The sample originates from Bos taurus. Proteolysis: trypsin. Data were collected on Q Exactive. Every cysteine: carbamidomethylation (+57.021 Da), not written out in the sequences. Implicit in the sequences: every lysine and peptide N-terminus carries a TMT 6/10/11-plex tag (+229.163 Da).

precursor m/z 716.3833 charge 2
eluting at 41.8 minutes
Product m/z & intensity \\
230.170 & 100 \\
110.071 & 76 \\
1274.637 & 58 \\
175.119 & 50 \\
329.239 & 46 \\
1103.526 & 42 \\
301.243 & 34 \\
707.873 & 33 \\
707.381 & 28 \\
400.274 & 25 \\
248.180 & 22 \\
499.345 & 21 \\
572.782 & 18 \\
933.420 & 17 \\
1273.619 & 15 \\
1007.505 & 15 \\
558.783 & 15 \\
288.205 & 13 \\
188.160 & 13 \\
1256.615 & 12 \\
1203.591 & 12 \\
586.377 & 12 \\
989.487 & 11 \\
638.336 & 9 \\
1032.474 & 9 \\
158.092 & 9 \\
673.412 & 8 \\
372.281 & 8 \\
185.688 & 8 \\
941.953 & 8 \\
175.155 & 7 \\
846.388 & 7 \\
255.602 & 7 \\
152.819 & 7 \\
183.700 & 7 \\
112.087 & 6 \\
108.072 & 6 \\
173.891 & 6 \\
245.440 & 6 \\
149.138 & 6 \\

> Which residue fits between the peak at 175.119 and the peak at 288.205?
Observed difference: 113.086. Matching residue: leucine or isoleucine (L/I). Residue mass: 113.084.

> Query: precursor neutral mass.
First m/z − 1.00728, then × 2: 1430.752 Da.

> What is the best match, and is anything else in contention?
VAVSSCSSHIR
Certainty: 99%

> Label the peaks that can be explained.
230.17: whole tag, 110.07: imm(H), 175.12: y1, 329.24: b1, 1103.53: y10, 301.24: a1, 707.87: p-NH3²⁺, 707.38: p-H2O²⁺, 400.27: b2, 499.35: b3, 572.78: b9²⁺, 933.42: y8, 1007.51: b8, 288.21: y2, 586.38: b4, 989.49: b8-H2O, 158.09: y1-NH3, 673.41: b5, 372.28: a2, 846.39: y7, 112.09: imm(R-NH3)

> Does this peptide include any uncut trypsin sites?
There are none.

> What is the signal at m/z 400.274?
Identity of m/z 400.274: b2 - the first 2 residues (VA), charge 1+.

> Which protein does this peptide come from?
Lipopolysaccharide-binding protein (LBP, Q2TBI0), residues 154 to 164.

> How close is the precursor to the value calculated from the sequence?
Taking 716.3824 as the calculated m/z, the error equals +1.2 ppm.